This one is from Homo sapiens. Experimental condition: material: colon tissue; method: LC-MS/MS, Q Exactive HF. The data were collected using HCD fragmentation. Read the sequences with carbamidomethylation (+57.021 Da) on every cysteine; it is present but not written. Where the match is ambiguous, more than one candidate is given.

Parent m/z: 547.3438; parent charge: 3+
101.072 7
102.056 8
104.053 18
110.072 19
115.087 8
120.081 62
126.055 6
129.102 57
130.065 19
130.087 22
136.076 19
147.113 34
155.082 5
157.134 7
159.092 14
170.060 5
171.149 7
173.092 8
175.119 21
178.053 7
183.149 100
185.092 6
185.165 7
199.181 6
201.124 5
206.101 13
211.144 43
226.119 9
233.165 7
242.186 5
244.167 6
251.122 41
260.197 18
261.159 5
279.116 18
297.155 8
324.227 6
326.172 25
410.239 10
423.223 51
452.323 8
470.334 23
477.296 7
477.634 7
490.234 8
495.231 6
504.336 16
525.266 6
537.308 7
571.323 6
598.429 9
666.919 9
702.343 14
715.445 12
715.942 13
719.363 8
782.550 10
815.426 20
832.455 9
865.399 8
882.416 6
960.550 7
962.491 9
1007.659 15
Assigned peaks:
- y(1) +K, 147.113
- y(2) +L, 260.197
- y(4) +PI, 470.334
- y(5) +K, 598.429
- y(7) +AI, 782.550
- y(9) +PQ, 1007.659
- y(9)++, 504.336
- y(12)++ +PLD, 666.919
- y(13)++ +P, 715.445
- y(13)+++, 477.296
- b(2) +PL, 211.144
- y(1)-H2O, 129.102
- y(1)-NH3, 130.087
- y(2)-H2O, 242.186
- y(4)-H2O, 452.323
- a(2), 183.149
- int. PQA, 297.155
- int. PIL, 324.227
- int. PLD, 326.172
- int. PQAI, 410.239
- int. PPLD, 423.223
- imm. Q, 101.072
- y(13)+++ M+1, 477.634
- y(13)++ M+1, 715.942
Interpretation: PLPPLDPQAIKPILK [0.99]
PTMs: none | Elemental formula: C79H134N18O19 | Precursor error: +1.4 ppm | Intensity explained: 52% | Bond coverage: 8 of 14 | From protein: Stalled ribosome sensor GCN1 (GCN1, Q92616) | Location: 2581-2595 | Order taken from the database: P1-L2, P4-D6, P7-Q8, A9-I10, P12-I13